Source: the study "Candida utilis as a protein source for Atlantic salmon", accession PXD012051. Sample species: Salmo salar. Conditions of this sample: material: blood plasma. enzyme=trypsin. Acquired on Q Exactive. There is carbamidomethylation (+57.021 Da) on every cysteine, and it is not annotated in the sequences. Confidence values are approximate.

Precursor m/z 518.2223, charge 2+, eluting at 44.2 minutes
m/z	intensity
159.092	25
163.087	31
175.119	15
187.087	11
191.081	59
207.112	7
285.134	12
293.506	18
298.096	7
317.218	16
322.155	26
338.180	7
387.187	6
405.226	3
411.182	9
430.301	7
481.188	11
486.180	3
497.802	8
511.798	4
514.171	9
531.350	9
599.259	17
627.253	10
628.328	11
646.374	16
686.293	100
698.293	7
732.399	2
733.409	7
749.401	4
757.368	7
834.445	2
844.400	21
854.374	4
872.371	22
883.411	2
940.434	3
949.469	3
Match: YWSTCYR - secure, 98%
Modified residues: only the fixed ones; Molecular formula: C47H62N12O13S; Calculated mass: 1034.4280 Da; Mass error: +2.0 ppm; Backbone bonds with an ion: 5 of 6; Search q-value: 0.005; Protein's organism: Salmo salar; Observed mass: 1034.430 Da; Order not shown by the fragments: T4-C5
Matched peaks:
  159.092 Imm-W
  175.119 y1
  322.155 a2
  338.180 y2
  481.188 y3-NH3
  599.259 y4
  686.293 y5
  872.371 y6